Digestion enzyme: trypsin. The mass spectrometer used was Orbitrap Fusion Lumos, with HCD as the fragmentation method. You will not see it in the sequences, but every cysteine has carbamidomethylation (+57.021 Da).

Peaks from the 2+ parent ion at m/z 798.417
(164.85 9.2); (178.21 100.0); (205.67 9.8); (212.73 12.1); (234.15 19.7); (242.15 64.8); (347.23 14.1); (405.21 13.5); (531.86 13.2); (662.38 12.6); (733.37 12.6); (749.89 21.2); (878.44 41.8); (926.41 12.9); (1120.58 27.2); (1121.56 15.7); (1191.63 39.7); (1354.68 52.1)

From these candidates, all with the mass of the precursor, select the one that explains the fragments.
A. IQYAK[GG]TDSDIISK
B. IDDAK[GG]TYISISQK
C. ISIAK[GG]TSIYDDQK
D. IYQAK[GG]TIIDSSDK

Answer: A

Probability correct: 0.99
Labelled peaks: y2 at 234.15 | y3 at 347.23 | y6 at 662.38 | y8 at 878.44 | y9 at 1120.58 | y10 at 1191.63 | y11 at 1354.68 | b2 at 242.15 | b3 at 405.21 | y12-NH3²⁺ at 733.37